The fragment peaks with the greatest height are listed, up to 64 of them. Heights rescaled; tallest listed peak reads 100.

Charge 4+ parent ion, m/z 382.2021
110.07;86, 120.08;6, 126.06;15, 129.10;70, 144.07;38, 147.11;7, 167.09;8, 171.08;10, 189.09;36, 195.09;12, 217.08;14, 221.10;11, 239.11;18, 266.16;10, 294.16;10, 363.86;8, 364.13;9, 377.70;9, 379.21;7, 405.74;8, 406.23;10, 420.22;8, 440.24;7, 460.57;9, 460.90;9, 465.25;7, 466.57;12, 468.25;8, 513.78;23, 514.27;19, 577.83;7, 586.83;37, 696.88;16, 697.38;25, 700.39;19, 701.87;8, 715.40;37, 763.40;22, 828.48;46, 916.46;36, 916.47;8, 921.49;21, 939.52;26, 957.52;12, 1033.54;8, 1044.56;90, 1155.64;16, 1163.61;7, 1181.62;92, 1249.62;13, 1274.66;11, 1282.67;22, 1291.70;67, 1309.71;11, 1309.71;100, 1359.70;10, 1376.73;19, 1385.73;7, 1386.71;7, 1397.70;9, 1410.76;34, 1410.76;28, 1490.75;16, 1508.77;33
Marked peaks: y1 = 147.11, y5 = 715.40, y6 = 828.48, y7 = 957.52, y8 = 1044.56, y9²⁺ = 586.83, y10 = 1309.71, y11 = 1410.76, b2 = 217.08, b11³⁺ = 460.57, y1-H2O = 129.10, y7-H2O = 939.52, y8-H2O²⁺ = 513.78, y8-NH3²⁺ = 514.27, y9-H2O²⁺ = 577.83, y10-H2O = 1291.70, y11-H2O²⁺ = 696.88, a2 = 189.09, precursor-H2O⁴⁺ = 377.70, precursor²⁺ = 763.40, internal TH-H2O = 221.10, internal TH = 239.11, internal HK = 266.16, internal IAH(cam) = 379.21, H immonium = 110.07, F immonium = 120.08, b11³⁺+i = 460.90, y11-H2O²⁺+i = 697.38
Proposed sequence: DTHKSEIAH(cam)RFK, probability 70% / other, probability 30%
Precursor neutral mass: 1524.779 Da

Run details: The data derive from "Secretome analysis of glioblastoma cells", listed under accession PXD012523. organism=Homo sapiens. The study asks which proteins glioblastoma cells secrete under hypoxia in a PERK-dependent way. Conditioned serum-free media from LN308 cells were collected after 72 h under hypoxia or normoxia, with or without the PERK inhibitor GSK2606414, and analysed by label-free shotgun proteomics. Conditions of this sample: strain: LN308 glioblastoma cell line; material: conditioned medium (secretome); medium: serum-free DMEM; extract: ethanol-precipitated proteins, tryptic digest. Proteins were digested with trypsin. Instrument = Q Exactive.